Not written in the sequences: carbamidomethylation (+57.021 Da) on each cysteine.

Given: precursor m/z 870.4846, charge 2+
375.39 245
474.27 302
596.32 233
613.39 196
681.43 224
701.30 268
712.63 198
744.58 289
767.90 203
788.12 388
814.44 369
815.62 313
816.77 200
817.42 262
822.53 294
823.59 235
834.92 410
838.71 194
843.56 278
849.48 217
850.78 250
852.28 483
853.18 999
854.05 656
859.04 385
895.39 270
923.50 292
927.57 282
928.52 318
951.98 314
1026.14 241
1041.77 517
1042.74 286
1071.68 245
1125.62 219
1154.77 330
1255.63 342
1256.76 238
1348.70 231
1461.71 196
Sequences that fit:
#1 FSSYTLNLLNLVIDK [99%]
Modifications: none; Formula: C81H130N18O24; Calculated monoisotopic mass: 1738.9505 Da; Intensity explained: 35%; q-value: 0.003; Protein match: Uncharacterized protein (KP509_15G029000, A0A8T2T6T6); Position in protein: 155-169; Organism: Ceratopteris richardii; Precursor neutral mass: 1738.955 Da; Residues the ladder does not order: F1-Y4, N10-L11, I13-K15
Matched peaks:
375.39 → y3
474.27 → y4
701.30 → y6
814.44 → y7
927.57 → y8
1041.77 → y9
1154.77 → y10
1255.63 → y11
744.58 → y13-H2O++
681.43 → b6-H2O
1348.70 → b12-NH3
1461.71 → b13-NH3
1125.62 → a10
1042.74 → y9 isotope
1256.76 → y11 isotope

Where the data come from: The sample was sourced from Ceratopteris richardii. Peptides were produced with trypsin as the protease. Instrument | Orbitrap Fusion. MS2 resolution: low (0.5 m/z tolerance).